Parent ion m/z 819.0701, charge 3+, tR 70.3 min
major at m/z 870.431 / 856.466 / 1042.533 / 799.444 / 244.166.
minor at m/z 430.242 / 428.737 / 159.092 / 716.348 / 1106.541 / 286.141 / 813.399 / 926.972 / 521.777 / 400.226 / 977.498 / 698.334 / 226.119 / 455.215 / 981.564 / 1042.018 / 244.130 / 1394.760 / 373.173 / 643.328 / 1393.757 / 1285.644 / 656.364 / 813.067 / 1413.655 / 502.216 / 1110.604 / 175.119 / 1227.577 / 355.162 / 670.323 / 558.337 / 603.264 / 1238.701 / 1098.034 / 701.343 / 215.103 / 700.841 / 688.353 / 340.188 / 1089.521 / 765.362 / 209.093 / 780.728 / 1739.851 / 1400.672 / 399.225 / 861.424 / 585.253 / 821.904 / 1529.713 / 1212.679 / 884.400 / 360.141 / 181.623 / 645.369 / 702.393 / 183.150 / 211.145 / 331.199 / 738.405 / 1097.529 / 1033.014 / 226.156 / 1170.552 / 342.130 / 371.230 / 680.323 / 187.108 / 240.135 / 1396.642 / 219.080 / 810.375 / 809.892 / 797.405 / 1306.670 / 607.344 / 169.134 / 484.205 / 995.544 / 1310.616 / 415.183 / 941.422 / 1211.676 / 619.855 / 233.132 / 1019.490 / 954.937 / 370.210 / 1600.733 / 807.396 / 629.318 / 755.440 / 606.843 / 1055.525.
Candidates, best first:
1) DKEETLPLEDGWWGPGSKPSAR	very strong
Monoisotopic mass: 2454.1816 Da
Precursor mass error: +2.8 ppm
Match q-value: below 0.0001
Order taken from the database: P19-A21
Marked peaks: 870.431 [y16 2+], 856.466 [y9], 799.444 [y8], 430.242 [y4], 428.737 [y9 2+], 159.092 [Imm-W], 716.348 [b6], 1106.541 [y20 2+], 813.399 [b7], 926.972 [y17 2+], 521.777 [y10 2+], 400.226 [y8 2+], 977.498 [y18 2+], 698.334 [b6-H2O], 226.119 [b2-H2O], 455.215 [internal PLED], 1042.018 [y19 2+], 244.130 [b2], 373.173 [b3], 643.328 [y12 2+], 1285.644 [y12], 813.067 [precursor-H2O 3+], 1413.655 [b12], 502.216 [b4], 175.119 [y1], 1227.577 [b11], 355.162 [b3-H2O], 558.337 [y5], 603.264 [b5], 1098.034 [y20-NH3 2+], 701.343 [y13 2+ isotope], 700.841 [y13 2+], 688.353 [a6], 340.188 [internal PLE], 765.362 [y14 2+], 780.728 [y21 3+], 1739.851 [y16], 1400.672 [y13], 861.424 [y16-H2O 2+], 585.253 [b5-H2O], 821.904 [y15 2+], 1529.713 [y14], 360.141 [internal EET], 645.369 [y6], 702.393 [y7], 183.150 [internal LP-CO], 211.145 [internal LP], 1097.529 [y20-H2O 2+], 1033.014 [y19-H2O 2+], 226.156 [internal KP], 1170.552 [b10], 342.130 [internal EET-H2O], 1396.642 [b12-NH3], 484.205 [b4-H2O], 415.183 [internal LEDG], 370.210 [internal PGSK], 1055.525 [b9]
Probably mixed in: DVAIKEPLVDVVDPK [z=2] - 215.103 [b2], 244.166 [y2], 286.141 [b3], 399.225 [b4], 656.364 [b6], 981.564 [y9], 1110.604 [y10], 1238.701 [y11], 1393.757 [b13]

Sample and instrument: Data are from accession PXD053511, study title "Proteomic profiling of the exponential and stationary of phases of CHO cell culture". The sample analysed here came from Cricetulus griseus. Recorded for this sample: strain: CHO-K1GS (non-antibody producing); material: cell pellet; medium: CD FortiCHO with 4 mM L-glutamine; treatment: cycloheximide before harvest; dose: 100 µg/ml for 5 min; time: 96 h (exponential phase). Protein digestion was performed with trypsin. Peptides were fragmented with HCD and the spectra were recorded on Orbitrap Eclipse.